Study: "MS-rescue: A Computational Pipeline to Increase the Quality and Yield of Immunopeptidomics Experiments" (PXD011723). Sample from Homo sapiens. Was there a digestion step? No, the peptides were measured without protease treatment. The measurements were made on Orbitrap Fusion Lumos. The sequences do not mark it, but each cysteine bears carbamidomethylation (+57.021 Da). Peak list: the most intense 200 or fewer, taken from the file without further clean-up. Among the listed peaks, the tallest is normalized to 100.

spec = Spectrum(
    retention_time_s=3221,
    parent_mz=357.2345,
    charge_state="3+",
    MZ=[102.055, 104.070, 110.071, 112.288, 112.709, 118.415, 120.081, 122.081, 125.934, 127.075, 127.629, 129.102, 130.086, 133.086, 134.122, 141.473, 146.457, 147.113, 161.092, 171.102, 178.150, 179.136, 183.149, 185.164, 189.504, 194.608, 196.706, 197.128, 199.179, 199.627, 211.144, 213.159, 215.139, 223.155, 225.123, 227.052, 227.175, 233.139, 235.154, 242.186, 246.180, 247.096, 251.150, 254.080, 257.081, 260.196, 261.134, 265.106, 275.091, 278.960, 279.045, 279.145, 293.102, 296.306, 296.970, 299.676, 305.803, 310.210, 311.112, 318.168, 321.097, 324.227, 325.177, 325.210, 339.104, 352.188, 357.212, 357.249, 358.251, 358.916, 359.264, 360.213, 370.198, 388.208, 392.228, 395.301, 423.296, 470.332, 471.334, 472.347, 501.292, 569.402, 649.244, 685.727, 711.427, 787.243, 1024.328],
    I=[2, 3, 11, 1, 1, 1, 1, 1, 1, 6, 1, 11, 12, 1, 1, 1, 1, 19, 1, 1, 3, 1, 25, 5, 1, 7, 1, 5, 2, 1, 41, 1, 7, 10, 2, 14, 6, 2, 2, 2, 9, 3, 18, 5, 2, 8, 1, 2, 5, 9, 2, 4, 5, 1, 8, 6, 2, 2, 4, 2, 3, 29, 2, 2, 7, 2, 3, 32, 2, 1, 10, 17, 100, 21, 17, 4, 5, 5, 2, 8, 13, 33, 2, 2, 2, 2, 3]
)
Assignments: 147.11 y1 +K | 246.18 y2 +V | 359.26 y3 +L | 472.35 y4 +L | 569.40 y5 +P | 251.15 b2 +HI | 388.21 b3 +H | 194.61 b3^2 | 501.29 b4 +I | 299.68 b5^2 +P | 711.43 b6 +L | 129.10 y1-18 | 130.09 y1-17 | 233.14 b2-18 | 370.20 b3-18 | 223.16 a2 | 360.21 a3 | 183.15 internal-IP-28 | 185.16 internal-LV-28 | 199.18 internal-LL-28 | 211.14 internal-IP | 213.16 internal-LV | 227.18 internal-LL | 324.23 internal-IPL | 423.30 internal-PLLV | 110.07 H immonium
Peptide: HIHIPLLVK - 99%
Calculated mass: 1068.6808 Da | Backbone bonds with an ion: 7 of 8 | Organism: Homo sapiens | Residues whose order the peaks leave open: H1-I2